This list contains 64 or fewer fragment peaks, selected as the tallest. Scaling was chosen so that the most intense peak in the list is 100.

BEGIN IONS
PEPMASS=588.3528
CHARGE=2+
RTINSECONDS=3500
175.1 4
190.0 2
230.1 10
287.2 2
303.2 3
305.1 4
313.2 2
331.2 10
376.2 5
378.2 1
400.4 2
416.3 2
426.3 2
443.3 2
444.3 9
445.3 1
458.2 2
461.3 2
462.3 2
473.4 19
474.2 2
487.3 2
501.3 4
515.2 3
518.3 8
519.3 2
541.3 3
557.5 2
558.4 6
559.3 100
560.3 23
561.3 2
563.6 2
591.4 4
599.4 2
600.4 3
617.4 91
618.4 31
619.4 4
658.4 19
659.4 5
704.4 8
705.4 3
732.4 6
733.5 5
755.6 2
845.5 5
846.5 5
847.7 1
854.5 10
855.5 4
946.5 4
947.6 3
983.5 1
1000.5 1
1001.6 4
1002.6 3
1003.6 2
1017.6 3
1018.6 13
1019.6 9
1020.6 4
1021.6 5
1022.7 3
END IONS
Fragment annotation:
- 175.1: y1 +R
- 518.3: y4 +PVF
- 617.4: y5 +V
- 732.4: y6 +D
- 845.5: y7 +L
- 331.2: b1 +[TMT6plex]-T
- 444.3: b2 +L
- 559.3: b3 +D
- 658.4: b4 +V
- 854.5: b6 +PV
- 1001.6: b7 +F
- 305.1: y2-NH3
- 501.3: y4-NH3
- 600.4: y5-NH3
- 426.3: b2-H2O
- 541.3: b3-H2O
- 983.5: b7-H2O
- 303.2: a1
- 416.3: a2
- 445.3: b2 isotope
- 519.3: y4 isotope
- 560.3: b3 isotope
- 618.4: y5 isotope
- 659.4: b4 isotope
- 855.5: b6 isotope
- 1002.6: b7 isotope
Candidates, best first:
1. [TMT6plex]-TLDVPVFR - 0.99
PTMs: a TMT 6/10/11-plex tag on the N-terminus
Chemical formula: C52[13C]4H91N12[15N]O14
Share of listed intensity explained: 70%
Backbone bonds with an ion: 6 of 7
Protein: Peripheral subunit-binding (PSBD) domain-containing protein (PECAL_1P33810, A0A8J2S8M5)

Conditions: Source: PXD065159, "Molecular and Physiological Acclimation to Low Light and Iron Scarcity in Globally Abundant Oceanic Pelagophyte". The biological material was derived from Pelagomonas calceolata. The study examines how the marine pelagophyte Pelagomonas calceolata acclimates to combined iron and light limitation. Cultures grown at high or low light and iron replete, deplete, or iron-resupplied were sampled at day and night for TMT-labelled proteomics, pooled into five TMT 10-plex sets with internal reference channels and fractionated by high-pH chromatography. Recorded for this sample: strain: CCMP1756; material: cells; medium: Aquil synthetic seawater; mixed conditions: iron replete, deplete and resupply at high and low light, day and night, plus pooled reference; fraction: 4. Proteins were subjected to digestion with trypsin. Mass spectrometer: LTQ Orbitrap Velos. Fragmentation method: CID. Fragments were measured at unit resolution, so match them within 0.5 m/z.